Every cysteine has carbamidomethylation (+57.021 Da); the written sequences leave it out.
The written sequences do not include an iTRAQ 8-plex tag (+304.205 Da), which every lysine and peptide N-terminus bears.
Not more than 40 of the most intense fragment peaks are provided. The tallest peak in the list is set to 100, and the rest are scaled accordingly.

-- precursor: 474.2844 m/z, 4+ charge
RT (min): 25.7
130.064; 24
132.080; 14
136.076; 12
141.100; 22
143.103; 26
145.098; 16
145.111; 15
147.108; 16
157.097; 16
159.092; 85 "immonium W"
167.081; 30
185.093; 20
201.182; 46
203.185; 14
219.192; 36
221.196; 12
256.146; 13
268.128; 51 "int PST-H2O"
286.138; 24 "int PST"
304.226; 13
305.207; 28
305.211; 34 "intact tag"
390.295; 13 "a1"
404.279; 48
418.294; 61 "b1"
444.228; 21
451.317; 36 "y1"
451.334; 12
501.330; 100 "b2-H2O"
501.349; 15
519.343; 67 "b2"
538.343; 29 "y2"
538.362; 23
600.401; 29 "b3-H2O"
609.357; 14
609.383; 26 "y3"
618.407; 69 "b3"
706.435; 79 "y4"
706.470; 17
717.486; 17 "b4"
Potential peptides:
#1 ITVVPSTWPASK 0.99
Calculated mass: 1893.1185 Da
Mass error: -5.3 ppm
Intensity explained: 58%
Bond coverage: 8 of 11
Residues whose order the peaks leave open: P5-W8

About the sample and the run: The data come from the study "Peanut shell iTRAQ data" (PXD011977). Biological source: Arachis hypogaea. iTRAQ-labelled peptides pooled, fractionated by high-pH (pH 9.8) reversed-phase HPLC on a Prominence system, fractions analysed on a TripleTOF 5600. Sample details: run type: fraction series; material: shell; extract: high-pH reversed-phase peptide fraction; itraq channels: mixed treatment conditions. Cleavage enzyme: trypsin. The instrument in this experiment was TripleTOF 5600.